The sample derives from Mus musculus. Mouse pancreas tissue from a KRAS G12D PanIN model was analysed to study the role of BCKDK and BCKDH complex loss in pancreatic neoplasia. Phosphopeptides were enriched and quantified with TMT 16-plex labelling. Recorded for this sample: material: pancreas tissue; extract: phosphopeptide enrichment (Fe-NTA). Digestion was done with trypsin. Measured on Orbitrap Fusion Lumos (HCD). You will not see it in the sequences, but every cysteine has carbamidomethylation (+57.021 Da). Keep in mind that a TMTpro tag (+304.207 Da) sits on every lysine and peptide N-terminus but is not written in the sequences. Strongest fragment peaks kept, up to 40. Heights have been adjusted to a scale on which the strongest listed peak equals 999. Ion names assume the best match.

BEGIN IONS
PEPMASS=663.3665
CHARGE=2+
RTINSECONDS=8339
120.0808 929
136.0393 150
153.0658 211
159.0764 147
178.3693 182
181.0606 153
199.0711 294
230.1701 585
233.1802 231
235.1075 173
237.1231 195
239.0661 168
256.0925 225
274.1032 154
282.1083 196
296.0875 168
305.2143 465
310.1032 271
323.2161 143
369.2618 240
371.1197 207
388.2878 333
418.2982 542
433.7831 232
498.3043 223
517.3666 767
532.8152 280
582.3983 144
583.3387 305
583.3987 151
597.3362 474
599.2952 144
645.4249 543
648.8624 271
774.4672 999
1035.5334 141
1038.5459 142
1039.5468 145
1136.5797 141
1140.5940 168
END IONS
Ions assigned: 237.1231 is y2 +FA, 418.2982 is b1 +L, 517.3666 is b2 +V, 645.4249 is b3 +Q, 774.4672 is b4 +E, 120.0808 is immonium F, 305.2143 is cleaved tag
Top candidate: LVQEVTDFA (prob. 95%)
Chemical formula: C54[13C]7H97N11[15N]2O19 | Theoretical neutral mass: 1324.7199 Da | Precursor error: -1.1 ppm | Intensity explained: 38% | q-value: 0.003 | Organism: Mus musculus | Order not fixed by the main ion series: V5-D7, F8-A9